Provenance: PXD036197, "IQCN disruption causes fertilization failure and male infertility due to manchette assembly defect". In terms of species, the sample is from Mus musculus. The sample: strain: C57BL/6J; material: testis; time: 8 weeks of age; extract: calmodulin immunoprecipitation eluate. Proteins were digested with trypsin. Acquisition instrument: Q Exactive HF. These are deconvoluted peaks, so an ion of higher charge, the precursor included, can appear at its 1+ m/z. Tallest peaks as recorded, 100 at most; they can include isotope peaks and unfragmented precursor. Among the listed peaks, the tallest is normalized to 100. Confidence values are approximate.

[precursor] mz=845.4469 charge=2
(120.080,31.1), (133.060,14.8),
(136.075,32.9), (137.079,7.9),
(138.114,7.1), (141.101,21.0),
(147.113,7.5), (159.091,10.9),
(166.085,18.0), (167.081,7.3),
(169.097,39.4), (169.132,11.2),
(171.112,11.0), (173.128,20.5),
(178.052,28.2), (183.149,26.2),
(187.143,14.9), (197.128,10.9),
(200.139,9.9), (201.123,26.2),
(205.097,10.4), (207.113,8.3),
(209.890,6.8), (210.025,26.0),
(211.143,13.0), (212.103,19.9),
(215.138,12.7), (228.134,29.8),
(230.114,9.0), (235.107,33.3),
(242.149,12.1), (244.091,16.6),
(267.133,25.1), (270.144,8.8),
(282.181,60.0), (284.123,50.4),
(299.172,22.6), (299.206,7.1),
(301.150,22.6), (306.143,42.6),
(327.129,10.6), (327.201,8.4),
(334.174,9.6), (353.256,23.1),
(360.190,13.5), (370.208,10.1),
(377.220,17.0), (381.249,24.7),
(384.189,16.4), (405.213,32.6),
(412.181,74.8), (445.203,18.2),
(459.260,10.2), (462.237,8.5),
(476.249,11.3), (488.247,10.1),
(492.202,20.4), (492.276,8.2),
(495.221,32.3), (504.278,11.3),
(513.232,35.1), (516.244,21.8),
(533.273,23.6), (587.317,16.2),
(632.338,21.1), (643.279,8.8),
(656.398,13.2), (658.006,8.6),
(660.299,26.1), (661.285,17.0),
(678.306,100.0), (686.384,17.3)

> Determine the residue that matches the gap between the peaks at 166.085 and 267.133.
The match is threonine (T): gap 101.048, residue mass 101.048.

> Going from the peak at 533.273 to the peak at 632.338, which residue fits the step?
Spacing 99.065 -> valine (V), residue mass 99.068.

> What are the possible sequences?
YAAVQVPIAVPADQTF
P(correct): 0.99
Competing matches: none

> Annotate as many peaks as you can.
120.08 -> immonium F; 136.08 -> immonium Y; 137.08 -> immonium Y isotope; 166.09 -> y1; 207.11 -> a2; 235.11 -> b2; 242.15 -> int AAV; 267.13 -> y2; 282.18 -> int PIA; 284.12 -> int PAD; 299.17 -> int AVQ; 306.14 -> b3; 327.20 -> int VQV; 370.21 -> int AAVQ; 377.22 -> a4; 381.25 -> int VPIA; 405.21 -> b4; 412.18 -> int PADQ; 492.20 -> y4-H2O; 513.23 -> int PADQT; 516.24 -> b5-NH3; 533.27 -> b5; 632.34 -> b6; 660.30 -> y6-H2O; 661.29 -> y6-NH3; 678.31 -> y6

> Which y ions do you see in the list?
y1, y2 and y6.

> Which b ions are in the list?
b2, b3, b4, b5 and b6.